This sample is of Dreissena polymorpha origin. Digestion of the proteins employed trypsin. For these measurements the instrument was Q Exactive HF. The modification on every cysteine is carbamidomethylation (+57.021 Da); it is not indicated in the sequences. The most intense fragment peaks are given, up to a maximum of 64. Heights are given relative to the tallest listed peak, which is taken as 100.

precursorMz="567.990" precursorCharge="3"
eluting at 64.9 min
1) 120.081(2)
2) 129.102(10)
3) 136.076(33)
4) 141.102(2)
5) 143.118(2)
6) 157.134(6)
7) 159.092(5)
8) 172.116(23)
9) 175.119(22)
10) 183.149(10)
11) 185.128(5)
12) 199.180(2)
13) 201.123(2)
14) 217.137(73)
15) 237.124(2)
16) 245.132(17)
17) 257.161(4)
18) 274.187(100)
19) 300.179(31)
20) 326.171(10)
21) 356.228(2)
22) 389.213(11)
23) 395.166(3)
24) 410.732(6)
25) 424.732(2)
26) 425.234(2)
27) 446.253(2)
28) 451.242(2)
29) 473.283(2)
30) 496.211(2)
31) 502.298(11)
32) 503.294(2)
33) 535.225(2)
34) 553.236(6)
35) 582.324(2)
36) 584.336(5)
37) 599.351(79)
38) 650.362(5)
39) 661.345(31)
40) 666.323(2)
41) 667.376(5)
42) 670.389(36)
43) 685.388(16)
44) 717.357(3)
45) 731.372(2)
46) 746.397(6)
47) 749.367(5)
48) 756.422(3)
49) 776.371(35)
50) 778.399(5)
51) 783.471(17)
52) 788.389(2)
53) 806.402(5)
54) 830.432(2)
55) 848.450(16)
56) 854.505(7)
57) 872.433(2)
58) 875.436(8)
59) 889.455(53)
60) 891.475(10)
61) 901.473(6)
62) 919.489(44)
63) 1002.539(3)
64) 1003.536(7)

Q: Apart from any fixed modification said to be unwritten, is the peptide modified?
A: None.

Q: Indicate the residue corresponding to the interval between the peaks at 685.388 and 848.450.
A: The interval measures 163.062 and matches tyrosine (Y), residue mass 163.063.

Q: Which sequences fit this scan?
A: LGGKLDTYAIAPIDVR
P(correct): 99%

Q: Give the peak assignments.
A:
274.19  y2
599.35  y5
919.49  b9
670.39  y6
136.08  imm. Y
300.18  y5(2+)
175.12  y1
783.47  y7
685.39  b7
848.45  b8
389.21  y3
502.30  y4
326.17  int. PID
854.51  y8
901.47  b9-H2O
157.13  int. AI-CO
185.13  int. AI
584.34  b6
667.38  b7-H2O
257.16  y2-NH3
582.32  y5-NH3
143.12  a2
356.23  b4
830.43  b8-H2O
451.24  b9-H2O(2+)
424.73  b8(2+)
Likely also present: MIIDGMNIAR, 2+, precursor 567.29. Ions: b2 245.13, y4 473.28, y6 661.35, y7 776.37, y8 889.46, y9 1002.54